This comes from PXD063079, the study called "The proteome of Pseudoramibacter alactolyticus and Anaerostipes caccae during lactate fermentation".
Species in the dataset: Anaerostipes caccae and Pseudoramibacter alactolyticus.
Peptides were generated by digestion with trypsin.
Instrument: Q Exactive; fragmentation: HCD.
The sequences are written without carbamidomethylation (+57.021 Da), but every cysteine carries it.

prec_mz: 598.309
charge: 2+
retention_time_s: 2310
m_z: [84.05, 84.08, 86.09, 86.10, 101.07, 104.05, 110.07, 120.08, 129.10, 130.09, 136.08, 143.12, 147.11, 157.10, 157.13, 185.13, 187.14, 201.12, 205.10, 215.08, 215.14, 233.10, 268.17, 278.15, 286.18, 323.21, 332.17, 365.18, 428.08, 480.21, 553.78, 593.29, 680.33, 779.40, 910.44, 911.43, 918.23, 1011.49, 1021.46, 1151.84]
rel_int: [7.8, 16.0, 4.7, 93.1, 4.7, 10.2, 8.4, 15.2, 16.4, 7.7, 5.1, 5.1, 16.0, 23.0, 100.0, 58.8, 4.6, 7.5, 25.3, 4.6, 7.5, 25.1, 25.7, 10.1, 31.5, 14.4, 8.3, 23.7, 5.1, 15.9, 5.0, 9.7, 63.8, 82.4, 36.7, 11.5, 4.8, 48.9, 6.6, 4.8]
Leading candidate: ALTMVSLDSMK [99%]
Calculated monoisotopic mass: 1194.5988 Da | Bond coverage: 9 of 10 | Taxon: Anaerostipes caccae | Precursor neutral mass: 1194.603 Da
Assignments:
ion	m/z
y1	147.11
y2	278.15
y3	365.18
y4	480.21
y5	593.29
y6	680.33
y7	779.40
y8	910.44
y9	1011.49
b2	185.13
b3	286.18
y1-H2O	129.10
y1-NH3	130.09
y10-H2O²⁺	553.78
b3-H2O	268.17
a2	157.13
int. LT-CO	187.14
int. SL	201.12
int. TM-CO	205.10
int. TM-H2O	215.08
int. LT	215.14
int. TM	233.10
int. TMV	332.17
immonium K-NH3	84.08
immonium L/I	86.10
immonium M	104.05